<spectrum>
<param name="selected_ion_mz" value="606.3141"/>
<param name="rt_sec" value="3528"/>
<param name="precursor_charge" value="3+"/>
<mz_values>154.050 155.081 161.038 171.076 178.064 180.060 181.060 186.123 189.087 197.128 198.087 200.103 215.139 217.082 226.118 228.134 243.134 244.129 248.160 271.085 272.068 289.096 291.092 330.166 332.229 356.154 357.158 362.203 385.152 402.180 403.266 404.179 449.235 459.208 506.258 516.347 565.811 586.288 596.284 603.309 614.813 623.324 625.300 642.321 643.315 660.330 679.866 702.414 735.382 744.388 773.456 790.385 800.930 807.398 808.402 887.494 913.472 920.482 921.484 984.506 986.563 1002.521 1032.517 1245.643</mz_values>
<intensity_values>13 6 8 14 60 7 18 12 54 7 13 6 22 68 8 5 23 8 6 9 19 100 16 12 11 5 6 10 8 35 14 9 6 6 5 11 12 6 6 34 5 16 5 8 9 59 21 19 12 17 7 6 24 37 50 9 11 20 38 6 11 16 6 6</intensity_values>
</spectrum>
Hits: {"SELEIDKDNAGELAGKK": "99%"}
Intensity explained: 31%
Backbone bonds with an ion: 12 of 16
Protein: Taurine ABC transporter, periplasmic taurine-binding protein (tauA, Q5LVM6)
Observed mass: 1815.920 Da
Order not shown by the fragments: S1-E2, G11-E12, G15-K17
Fragment matches: 332.229 y3; 403.266 y4; 516.347 y5; 702.414 y7; 773.456 y8; 887.494 y9; 1002.521 y10; 565.811 y11 2+; 1245.643 y12; 623.324 y12 2+; 679.866 y13 2+; 744.388 y14 2+; 800.930 y15 2+; 217.082 b2; 330.166 b3; 459.208 b4; 984.506 y10-H2O; 614.813 y12-NH3 2+; 735.382 y14-H2O 2+; 189.087 a2
Another precursor seems to contribute: C[Carbamidomethyl]QLFGPGSNTK, charge 2, m/z 604.79; its peaks: 248.160 y2; 289.096 b2; 362.203 y3; 402.180 b3; 449.235 y4; 506.258 y5; 603.309 y6; 660.330 y7; 807.398 y8; 920.482 y9

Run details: Species in the dataset: Alteromonas macleodii and Ruegeria pomeroyi DSS-3. Experimental condition: strain: DSS-3; material: cells; medium: acetate. Enzyme: trypsin. Instrument for these spectra: Orbitrap Fusion.